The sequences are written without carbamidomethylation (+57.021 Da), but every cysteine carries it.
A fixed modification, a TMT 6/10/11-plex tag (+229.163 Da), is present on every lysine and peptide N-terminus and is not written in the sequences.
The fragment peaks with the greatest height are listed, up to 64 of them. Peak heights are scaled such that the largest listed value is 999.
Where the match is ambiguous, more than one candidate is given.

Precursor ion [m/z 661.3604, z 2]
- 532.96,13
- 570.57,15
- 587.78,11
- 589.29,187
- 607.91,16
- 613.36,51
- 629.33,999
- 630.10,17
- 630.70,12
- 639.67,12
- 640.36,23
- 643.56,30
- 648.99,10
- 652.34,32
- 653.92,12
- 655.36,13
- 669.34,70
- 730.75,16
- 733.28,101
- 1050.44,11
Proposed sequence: unknown
Neutral mass: 1320.706 Da

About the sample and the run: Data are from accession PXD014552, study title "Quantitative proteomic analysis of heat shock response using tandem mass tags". Derived from Saccharomyces cerevisiae. Yeast proteome changes during the heat shock response were quantified with TMT 2-plex labelling to assess the precision of peptide-level quantitation using multinotch MS3. Each labelled mix combines two conditions, was fractionated by basic-pH reversed-phase chromatography, and was analysed as a series of fractions; three such experiments were run. Recorded for this sample: run type: fraction series; method: TMT 2-plex, multinotch SPS-MS3, Orbitrap Fusion; fraction: super-fraction 11. The fragment scans are low resolution (about ±0.5 m/z).